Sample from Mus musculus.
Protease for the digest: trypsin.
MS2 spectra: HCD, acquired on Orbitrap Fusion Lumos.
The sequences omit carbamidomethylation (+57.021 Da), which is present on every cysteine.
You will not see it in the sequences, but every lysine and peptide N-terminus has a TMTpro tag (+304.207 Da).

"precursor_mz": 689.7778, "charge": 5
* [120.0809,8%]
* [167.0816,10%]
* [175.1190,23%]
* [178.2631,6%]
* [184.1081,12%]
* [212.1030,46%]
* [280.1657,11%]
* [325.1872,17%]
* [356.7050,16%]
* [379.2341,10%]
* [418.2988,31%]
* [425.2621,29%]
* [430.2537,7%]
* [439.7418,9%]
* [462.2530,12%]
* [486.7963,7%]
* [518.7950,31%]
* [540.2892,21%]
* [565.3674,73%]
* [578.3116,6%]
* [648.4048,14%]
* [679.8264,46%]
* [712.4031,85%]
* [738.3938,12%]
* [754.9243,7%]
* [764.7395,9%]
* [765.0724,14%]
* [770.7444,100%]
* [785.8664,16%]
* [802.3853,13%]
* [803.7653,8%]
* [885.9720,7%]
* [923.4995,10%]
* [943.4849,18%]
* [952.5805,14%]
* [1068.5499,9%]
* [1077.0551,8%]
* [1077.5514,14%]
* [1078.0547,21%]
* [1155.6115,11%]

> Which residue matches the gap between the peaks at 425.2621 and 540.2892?
The difference is 115.0271, which corresponds to aspartate (D), residue mass 115.0269.

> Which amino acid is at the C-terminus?
R, arginine.

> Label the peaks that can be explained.
immonium F 120.08
y1+ 175.12
internal-PN-CO 184.11
internal-PN 212.10
internal-PNL 325.19
b1+ 418.30
y3+ 425.26
y4+ 540.29
b2+ 565.37
b3-CH4SO+ 648.40
y11++ 679.83
b3+ 712.40
y16+++ 738.39
y17+++ 770.74
y13++ 785.87
y6+ 802.39
y18+++ 803.77
b5+ 923.50
internal-PPKIPD 952.58
y17++ 1155.61

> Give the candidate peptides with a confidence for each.
1. LFM[Oxidation]PNLVPPKIPDGERVDFDDIHR 0.99

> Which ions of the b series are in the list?
b1, b2, b3 and b5.